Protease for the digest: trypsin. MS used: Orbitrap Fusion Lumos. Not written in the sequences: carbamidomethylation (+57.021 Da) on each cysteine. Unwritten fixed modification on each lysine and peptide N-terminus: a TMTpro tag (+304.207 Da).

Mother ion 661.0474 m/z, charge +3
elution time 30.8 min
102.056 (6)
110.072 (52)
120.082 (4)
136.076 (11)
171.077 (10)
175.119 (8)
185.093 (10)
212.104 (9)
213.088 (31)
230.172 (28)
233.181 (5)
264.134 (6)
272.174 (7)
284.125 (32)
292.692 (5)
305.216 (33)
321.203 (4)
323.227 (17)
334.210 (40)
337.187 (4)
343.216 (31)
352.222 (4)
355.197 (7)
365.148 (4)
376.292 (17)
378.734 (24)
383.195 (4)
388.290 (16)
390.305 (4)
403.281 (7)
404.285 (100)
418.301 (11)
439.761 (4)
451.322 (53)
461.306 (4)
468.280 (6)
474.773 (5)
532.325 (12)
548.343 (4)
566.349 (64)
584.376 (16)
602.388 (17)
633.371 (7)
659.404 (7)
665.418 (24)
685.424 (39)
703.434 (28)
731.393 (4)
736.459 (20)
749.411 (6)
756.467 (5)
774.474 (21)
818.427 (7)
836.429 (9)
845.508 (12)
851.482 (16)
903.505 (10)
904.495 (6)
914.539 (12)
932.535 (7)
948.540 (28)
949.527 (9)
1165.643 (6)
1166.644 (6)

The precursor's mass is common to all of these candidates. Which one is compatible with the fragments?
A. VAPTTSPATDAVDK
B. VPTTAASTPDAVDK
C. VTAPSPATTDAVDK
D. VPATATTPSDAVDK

B

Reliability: 99%
Identified fragments: {"185.09": "internal PD-CO", "213.09": "internal PD", "284.13": "internal PDA", "305.22": "whole tag", "376.29": "a1", "383.20": "internal PDAV", "404.29": "b1", "451.32": "y1", "474.77": "y6++", "548.34": "y2-H2O", "566.35": "y2", "584.38": "b3-H2O", "602.39": "b3", "665.42": "y3", "685.42": "b4-H2O", "703.43": "b4", "736.46": "y4", "756.47": "b5-H2O", "774.47": "b5", "845.51": "b6", "851.48": "y5", "914.54": "b7-H2O", "932.54": "b7", "948.54": "y6"}